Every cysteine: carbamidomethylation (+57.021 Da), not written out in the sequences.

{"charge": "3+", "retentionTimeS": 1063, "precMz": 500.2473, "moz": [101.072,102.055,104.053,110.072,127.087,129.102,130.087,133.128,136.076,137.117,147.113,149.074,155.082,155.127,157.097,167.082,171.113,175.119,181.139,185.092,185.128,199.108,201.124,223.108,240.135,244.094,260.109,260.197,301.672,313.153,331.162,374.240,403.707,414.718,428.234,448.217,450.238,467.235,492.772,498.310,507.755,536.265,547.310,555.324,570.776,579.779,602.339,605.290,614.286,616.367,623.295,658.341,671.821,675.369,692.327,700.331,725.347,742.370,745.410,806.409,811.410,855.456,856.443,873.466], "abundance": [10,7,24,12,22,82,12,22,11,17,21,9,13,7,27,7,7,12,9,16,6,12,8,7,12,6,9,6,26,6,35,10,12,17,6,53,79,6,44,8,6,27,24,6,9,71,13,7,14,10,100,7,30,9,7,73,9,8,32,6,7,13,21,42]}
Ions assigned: 102.055 is imm(E), 127.087 is int GP-CO, 129.102 is a_2, 155.082 is int GP, 157.097 is b_2, 167.082 is int PS-H2O, 175.119 is y_1, 185.092 is int PS, 244.094 is int GDA, 301.672 is y_5²⁺, 414.718 is y_7²⁺, 448.217 is y_13³⁺, 450.238 is y_8²⁺, 507.755 is y_9²⁺, 536.265 is y_10²⁺, 570.776 is y_11-H2O²⁺, 579.779 is y_11²⁺, 602.339 is y_5, 614.286 is y_12-H2O²⁺, 623.295 is y_12²⁺, 671.821 is y_13²⁺, 700.331 is y_14²⁺, 811.410 is y_7-NH3
Suggested sequence: VGPSSGDAPEPSSRR (prob. 0.99)
Modified residues: none; Formula: C60H99N21O24; Calculated mass: 1497.7172 Da; Backbone bonds with an ion: 10 of 14; From protein: Leucine zipper protein 1 (LUZP1, Q86V48); Protein positions: 978-992; Taxon: Homo sapiens; Residues whose order the peaks leave open: P9-E10, P11-R14

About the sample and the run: The biological source of the sample is Homo sapiens. Recorded for this sample: extract: whole proteome; method: triplex SILAC (light/medium/heavy), basic reversed-phase fractionation, Q Exactive; silac mix: light DMSO, medium lenalidomide 1 uM, heavy lenalidomide 10 uM; fraction: 08. The protease here was trypsin. Note that fragmentation was by HCD.